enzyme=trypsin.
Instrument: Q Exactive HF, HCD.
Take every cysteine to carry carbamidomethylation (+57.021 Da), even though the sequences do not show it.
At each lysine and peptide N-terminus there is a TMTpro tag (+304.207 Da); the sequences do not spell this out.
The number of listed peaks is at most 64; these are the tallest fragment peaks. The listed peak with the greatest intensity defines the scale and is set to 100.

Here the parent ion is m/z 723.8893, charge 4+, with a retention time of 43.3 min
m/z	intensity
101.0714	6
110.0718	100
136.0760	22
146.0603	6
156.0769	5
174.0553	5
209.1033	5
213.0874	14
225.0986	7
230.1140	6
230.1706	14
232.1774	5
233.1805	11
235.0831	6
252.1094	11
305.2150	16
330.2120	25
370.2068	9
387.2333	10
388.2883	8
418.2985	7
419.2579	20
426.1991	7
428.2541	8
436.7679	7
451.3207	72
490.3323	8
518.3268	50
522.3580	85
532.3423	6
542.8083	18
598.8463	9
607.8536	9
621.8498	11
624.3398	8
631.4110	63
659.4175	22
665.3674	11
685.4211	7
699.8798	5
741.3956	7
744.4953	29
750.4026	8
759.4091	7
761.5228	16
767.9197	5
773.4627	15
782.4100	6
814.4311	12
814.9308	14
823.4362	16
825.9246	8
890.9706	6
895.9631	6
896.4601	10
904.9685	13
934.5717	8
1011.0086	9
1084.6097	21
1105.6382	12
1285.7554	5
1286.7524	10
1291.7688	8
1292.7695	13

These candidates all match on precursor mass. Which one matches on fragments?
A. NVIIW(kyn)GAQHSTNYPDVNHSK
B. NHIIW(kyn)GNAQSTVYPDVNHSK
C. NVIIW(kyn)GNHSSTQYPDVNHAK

The answer is C. The b and y ion matches total 6 for A, 2 for B and 24 for C.

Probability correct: 0.90
Annotated peaks: y1 at 451.3207 | y2 at 522.3580 | y3 at 659.4175 | y3^2 at 330.2120 | y4 at 773.4627 | y4^2 at 387.2333 | y5^2 at 436.7679 | y7 at 1084.6097 | y7^2 at 542.8083 | y8^2 at 624.3398 | y11^2 at 782.4100 | y12^2 at 825.9246 | b1 at 419.2579 | b2 at 518.3268 | b3 at 631.4110 | b4 at 744.4953 | b5 at 934.5717 | b7 at 1105.6382 | b8^2 at 621.8498 | b9^2 at 665.3674 | b11^2 at 759.4091 | b12^2 at 823.4362 | b13^2 at 904.9685 | b15^2 at 1011.0086 | y5-17^2 at 428.2541 | b10-18^2 at 699.8798 | b11-18^2 at 750.4026 | b12-18^2 at 814.4311 | b12-17^2 at 814.9308 | b13-18^2 at 895.9631 | b13-17^2 at 896.4601 | a2 at 490.3323 | internal HA at 209.1033 | internal PD at 213.0874 | internal HS at 225.0986 | internal TQ at 230.1140 | internal NH at 252.1094 | internal PDVN at 426.1991 | imm Q at 101.0714 | imm H at 110.0718 | imm Y at 136.0760 | whole tag at 305.2150